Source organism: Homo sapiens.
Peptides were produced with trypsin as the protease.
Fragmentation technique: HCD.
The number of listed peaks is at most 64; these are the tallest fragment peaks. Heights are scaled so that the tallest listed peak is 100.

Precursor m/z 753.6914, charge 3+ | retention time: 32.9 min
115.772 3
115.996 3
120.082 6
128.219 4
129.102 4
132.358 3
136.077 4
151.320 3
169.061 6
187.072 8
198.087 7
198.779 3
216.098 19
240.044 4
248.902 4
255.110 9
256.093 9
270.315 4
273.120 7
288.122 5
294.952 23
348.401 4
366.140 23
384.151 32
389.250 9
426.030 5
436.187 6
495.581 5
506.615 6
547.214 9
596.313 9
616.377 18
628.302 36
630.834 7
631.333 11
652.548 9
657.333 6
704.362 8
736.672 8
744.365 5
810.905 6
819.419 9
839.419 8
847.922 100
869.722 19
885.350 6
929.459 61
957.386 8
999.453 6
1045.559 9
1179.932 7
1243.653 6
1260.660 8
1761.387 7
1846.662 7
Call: EGSQYGETFSQDSNLNLNKK [probable, 90%]
Mods: none; Molecular formula: C95H147N27O37; Calculated mass: 2258.0451 Da; Error: +3.2 ppm; Cleavages seen: 9 of 19; From protein: Zinc finger protein 670 (ZNF670, Q9BS34); Protein positions: 76-95; Protein's organism: Homo sapiens; Precursor neutral mass: 2258.052 Da
Annotated peaks: 120.082: immonium F, 129.102: y1-H2O, 136.077: immonium Y, 169.061: b2-H2O, 187.072: b2, 198.087: internal SQ-H2O, 216.098: internal SQ, 255.110: internal GSQ-H2O, 256.093: b3-H2O, 273.120: internal GSQ, 288.122: internal GET, 384.151: b4-H2O, 389.250: y3, 436.187: internal GSQY, 547.214: b5-H2O, 616.377: y5, 630.834: y11^2, 704.362: y12^2, 810.905: y14-NH3^2, 819.419: y14^2, 839.419: y15-NH3^2, 847.922: y15^2, 929.459: y16^2, 1045.559: y9, 1260.660: y11